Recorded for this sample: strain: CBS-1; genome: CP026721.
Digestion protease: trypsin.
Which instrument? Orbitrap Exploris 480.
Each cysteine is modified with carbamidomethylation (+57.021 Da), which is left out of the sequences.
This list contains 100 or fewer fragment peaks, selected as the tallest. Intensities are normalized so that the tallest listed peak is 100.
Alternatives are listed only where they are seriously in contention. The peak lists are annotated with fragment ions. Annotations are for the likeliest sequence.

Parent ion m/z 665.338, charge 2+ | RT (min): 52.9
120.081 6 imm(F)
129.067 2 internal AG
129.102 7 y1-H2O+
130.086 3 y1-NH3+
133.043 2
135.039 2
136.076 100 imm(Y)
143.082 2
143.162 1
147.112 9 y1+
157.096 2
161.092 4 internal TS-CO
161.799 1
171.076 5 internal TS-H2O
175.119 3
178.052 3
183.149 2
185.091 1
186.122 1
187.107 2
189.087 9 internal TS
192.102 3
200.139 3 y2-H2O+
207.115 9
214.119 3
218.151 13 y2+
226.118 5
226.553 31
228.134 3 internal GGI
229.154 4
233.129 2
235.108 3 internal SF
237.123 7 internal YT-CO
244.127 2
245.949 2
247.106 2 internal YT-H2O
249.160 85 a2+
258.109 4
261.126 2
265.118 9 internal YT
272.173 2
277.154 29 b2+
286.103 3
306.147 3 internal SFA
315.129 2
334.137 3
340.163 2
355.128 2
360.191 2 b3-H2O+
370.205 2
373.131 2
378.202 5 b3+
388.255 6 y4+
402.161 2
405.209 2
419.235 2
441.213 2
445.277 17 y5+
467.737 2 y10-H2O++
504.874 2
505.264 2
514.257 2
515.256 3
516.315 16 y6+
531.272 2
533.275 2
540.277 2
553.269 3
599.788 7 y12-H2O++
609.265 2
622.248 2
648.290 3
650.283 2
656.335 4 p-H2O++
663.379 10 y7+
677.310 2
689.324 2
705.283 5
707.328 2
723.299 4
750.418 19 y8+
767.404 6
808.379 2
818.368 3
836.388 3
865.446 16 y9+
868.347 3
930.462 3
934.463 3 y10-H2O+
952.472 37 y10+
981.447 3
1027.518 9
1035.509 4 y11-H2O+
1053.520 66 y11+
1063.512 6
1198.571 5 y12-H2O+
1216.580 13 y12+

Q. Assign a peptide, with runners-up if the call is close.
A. {"IYTSDSFAGGIAK": "high"}

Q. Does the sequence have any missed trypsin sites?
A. Zero missed sites.